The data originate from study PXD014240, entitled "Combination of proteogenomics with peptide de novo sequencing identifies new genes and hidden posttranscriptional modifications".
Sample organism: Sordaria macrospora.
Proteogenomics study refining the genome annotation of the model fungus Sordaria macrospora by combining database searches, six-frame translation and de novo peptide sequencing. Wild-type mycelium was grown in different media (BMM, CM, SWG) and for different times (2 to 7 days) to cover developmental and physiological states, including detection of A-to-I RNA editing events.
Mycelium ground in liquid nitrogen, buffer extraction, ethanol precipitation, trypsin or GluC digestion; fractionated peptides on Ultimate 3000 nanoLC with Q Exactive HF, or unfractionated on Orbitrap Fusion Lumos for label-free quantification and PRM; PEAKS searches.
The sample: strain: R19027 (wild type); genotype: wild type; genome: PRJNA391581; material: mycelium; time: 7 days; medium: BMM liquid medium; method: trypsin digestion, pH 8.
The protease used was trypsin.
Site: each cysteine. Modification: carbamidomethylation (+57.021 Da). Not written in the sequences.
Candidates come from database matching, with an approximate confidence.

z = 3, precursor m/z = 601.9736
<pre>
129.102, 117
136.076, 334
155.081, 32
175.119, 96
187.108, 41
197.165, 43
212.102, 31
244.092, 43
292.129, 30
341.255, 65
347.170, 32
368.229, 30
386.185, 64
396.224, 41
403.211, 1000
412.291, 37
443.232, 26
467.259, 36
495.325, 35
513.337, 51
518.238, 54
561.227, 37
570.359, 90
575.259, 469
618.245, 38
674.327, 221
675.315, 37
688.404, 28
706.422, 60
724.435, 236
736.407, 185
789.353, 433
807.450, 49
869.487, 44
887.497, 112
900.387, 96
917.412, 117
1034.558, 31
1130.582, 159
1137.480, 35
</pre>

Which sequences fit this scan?
KVLATGPGYQDVGDPMR - 99%

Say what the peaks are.
136.076 imm. Y; 155.081 GP internal; 175.119 y_1; 212.102 GPG internal; 244.092 QD internal; 292.129 YQ internal; 341.255 b_3; 386.185 y_3-NH3; 403.211 y_3; 412.291 b_4; 495.325 b_5-H2O; 513.337 b_5; 518.238 y_4; 561.227 PGYQD internal; 570.359 b_6; 575.259 y_5; 674.327 y_6; 706.422 b_8-H2O; 724.435 b_8; 789.353 y_7; 869.487 b_9-H2O; 887.497 b_9; 900.387 y_8-NH3; 917.412 y_8; 1130.582 b_11
Looks chimeric with: APGGLAPPVPGNR [z=2] - 396.224 b_5; 443.232 y_4; 467.259 b_6; 736.407 y_7; 807.450 y_8